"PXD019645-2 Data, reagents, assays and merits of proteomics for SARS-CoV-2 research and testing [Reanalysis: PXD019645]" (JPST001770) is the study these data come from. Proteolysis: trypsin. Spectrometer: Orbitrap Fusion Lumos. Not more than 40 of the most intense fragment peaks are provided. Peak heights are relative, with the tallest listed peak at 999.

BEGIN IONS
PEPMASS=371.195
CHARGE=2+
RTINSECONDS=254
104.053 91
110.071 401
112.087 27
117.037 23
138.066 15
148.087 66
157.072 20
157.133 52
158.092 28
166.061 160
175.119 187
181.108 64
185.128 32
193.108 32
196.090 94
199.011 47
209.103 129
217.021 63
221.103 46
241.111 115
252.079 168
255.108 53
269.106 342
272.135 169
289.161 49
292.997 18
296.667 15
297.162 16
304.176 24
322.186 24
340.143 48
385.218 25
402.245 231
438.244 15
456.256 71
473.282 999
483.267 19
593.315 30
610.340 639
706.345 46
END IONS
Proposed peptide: HMAAGVR (leaning, 75%); or MHAAGVR (doubtful, 10%)
The order of two neighbouring residues is in doubt.
Observed mass: 740.375 Da
Labelled peaks for the leading candidate:
104.053 → M immonium
110.071 → H immonium
112.087 → R-NH3 immonium
158.092 → y1-NH3
175.119 → y1
241.111 → a2
269.106 → b2
340.143 → b3
385.218 → y4-NH3
402.245 → y4
456.256 → y5-NH3
473.282 → y5